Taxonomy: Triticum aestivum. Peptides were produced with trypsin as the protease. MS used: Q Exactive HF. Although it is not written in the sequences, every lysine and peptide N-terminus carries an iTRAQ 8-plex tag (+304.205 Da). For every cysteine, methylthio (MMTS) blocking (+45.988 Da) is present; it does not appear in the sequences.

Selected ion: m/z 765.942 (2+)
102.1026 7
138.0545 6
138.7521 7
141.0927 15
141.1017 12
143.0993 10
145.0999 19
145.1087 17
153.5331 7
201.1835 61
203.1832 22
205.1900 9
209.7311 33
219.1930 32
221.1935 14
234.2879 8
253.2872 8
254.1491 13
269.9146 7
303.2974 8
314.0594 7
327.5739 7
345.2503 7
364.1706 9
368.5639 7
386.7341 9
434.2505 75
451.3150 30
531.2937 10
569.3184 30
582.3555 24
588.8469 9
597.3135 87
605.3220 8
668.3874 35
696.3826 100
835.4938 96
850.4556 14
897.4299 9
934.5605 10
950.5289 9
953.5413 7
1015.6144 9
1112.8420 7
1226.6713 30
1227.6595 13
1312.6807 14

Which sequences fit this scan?
EYVPGVMK
Reliability: confident, 99%

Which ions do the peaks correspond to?
254.1491 = int VPG, 434.2505 = b1, 451.3150 = y1, 569.3184 = a2, 582.3555 = y2, 597.3135 = b2, 668.3874 = a3, 696.3826 = b3, 835.4938 = y5, 850.4556 = b5, 934.5605 = y6

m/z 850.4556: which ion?
The annotation at m/z 850.4556 is b5, which stands for the first 5 residues (EYVPG), charge 1+.

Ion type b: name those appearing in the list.
b1, b2, b3 and b5.